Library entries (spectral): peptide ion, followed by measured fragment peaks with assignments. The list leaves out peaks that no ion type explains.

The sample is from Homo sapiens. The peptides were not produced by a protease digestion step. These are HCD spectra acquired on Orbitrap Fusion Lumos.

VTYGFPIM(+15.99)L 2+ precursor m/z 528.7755
120.081	89	Imm-F
132.102	36	y1
136.076	66	Imm-Y
173.128	77	a2
201.123	66	b2
215.139	41	y2-64
279.137	95	y2
358.180	72	int. PIM(+15.99)
489.273	100	y4
550.267	22	b5-18
568.277	33	b5
Reliability: 0.99

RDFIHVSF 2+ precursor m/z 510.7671
110.071	23	Imm-H
120.081	4	Imm-F
159.113	2	int. VS-28
166.086	7	y1
187.108	7	int. VS
237.135	3	int. HV
253.118	13	y2
335.177	100	b5(2+)
384.711	16	b6(2+)
419.226	9	b7-18(2+)
428.227	23	b7(2+)
489.246	2	y4
501.757	4	parent-18(2+)
504.293	8	a4
532.288	54	b4
641.353	7	a5
652.322	2	b5-17
669.347	53	b5
740.420	5	a6
768.416	6	b6
Reliability: 0.98

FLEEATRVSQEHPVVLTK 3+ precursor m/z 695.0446
110.071	11	Imm-H
120.081	52	Imm-F
129.102	21	y1-18
147.113	12	y1
233.165	67	a2
248.161	13	y2
261.160	23	b2
361.244	9	y3
460.313	8	y4
608.327	8	y16(3+)
646.022	13	y17(3+)
656.435	40	y6
714.351	14	b12(2+)
782.945	18	y14(2+)
812.411	16	b14(2+)
847.470	27	y15(2+)
861.945	25	b15(2+)
911.988	100	y16(2+)
918.489	12	b16(2+)
918.989	15	b16(2+) M+1
960.013	13	b17-18(2+)
968.534	21	y17(2+)
1290.633	20	b11
1427.693	9	b12
Reliability: 0.99

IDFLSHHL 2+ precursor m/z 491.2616
110.071	15	Imm-H
120.081	61	Imm-F
201.123	41	a2
229.118	54	b2
269.161	68	y2
362.156	12	int. SHH
376.186	20	b3
377.207	20	y6(2+)
406.220	24	y3
434.719	14	y7(2+)
475.241	12	y4-18
493.252	66	y4
606.336	43	y5
753.405	76	y6
850.419	14	b7
851.423	14	b7 M+1
868.431	100	y7
Reliability: 0.99

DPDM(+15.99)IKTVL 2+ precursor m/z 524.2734
132.102	100	y1
173.129	24	int. TV-28
185.092	56	a2
201.123	19	int. TV
213.087	32	b2
231.170	26	y2
328.114	24	b3
400.185	21	b7-18(2+)
409.190	19	b7(2+)
434.760	18	y8-64(2+)
460.313	27	y4
466.760	50	y8(2+)
475.150	34	b4
573.397	17	y5
588.234	34	b5
716.329	21	b6
799.365	44	b7-18
817.376	67	b7
835.459	27	y7
898.433	25	b8-18
916.448	25	b8
Reliability: 0.99